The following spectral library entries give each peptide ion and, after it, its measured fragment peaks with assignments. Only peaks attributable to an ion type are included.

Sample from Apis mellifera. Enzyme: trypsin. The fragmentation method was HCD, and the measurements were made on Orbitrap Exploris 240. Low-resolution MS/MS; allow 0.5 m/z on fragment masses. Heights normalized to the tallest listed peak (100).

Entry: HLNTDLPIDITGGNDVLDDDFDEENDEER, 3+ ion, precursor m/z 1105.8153
BEGIN PEAKS
175.2  32 [y1]
183.2  15 [b3(2+)]
223.2  20 [a2]
251.2  38 [b2]
304.2  20 [y2]
433.3  27 [y3]
548.3  15 [y4]
581.3  48 [b5]
662.4  24 [y5]
666.4  20 [a6]
676.4  14 [b6-H2O]
694.5  100 [b6]
695.5  44 [b6 M+1]
791.4  26 [y6]
904.6  21 [b8]
920.5  33 [y7]
921.4  14 [y7 M+1]
1019.6  44 [b9]
1020.6  25 [b9 M+1]
1035.5  28 [y8]
1132.7  21 [b10]
1182.6  21 [y9]
1183.5  18 [y9 M+1]
1297.6  15 [y10]
1412.6  26 [y11]
1413.6  23 [y11 M+1]
1527.7  31 [y12]
1528.7  26 [y12 M+1]
1640.8  22 [y13]
1641.7  26 [y13 M+1]
END PEAKS
Match probability: 99%

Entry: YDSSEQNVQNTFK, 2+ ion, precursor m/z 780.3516
BEGIN PEAKS
129.2  44 [y1-H2O]
147.2  65 [y1]
251.1  66 [a2]
261.2  48 [b2-H2O]
276.3  31 [y2-H2O]
279.1  100 [b2]
294.2  62 [y2]
366.2  25 [b3]
509.4  52 [y4]
620.4  36 [y5-NH3]
637.3  70 [y5]
736.4  36 [y6]
850.5  31 [y7]
961.5  25 [y8-NH3]
END PEAKS
Match probability: 99%

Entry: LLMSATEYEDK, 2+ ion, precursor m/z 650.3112
BEGIN PEAKS
136.1  56 [immonium Y]
147.2  10 [y1]
199.2  100 [a2]
227.2  55 [b2]
262.2  26 [y2]
373.2  20 [y3-H2O]
391.2  19 [y3]
554.3  29 [y4]
683.3  11 [y5]
784.3  13 [y6]
855.5  18 [y7]
942.5  34 [y8]
943.5  13 [y8 M+1]
1073.5  31 [y9]
1074.6  18 [y9 M+1]
END PEAKS
Match probability: 99%

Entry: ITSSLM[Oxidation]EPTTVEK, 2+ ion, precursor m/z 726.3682
BEGIN PEAKS
129.2  17 [y1-H2O]
147.2  29 [y1]
187.2  63 [a2]
197.2  32 [b2-H2O]
215.2  48 [b2]
258.2  41 [y2-H2O]
276.2  25 [y2]
284.2  22 [b3-H2O]
371.3  29 [b4-H2O]
375.3  22 [y3]
476.3  18 [y4]
674.4  100 [y6]
675.4  31 [y6 M+1]
785.5  16 [y7-H2O]
803.5  31 [y7]
804.4  13 [y7 M+1]
950.6  35 [y8]
1237.7  17 [y11]
END PEAKS
Match probability: 99%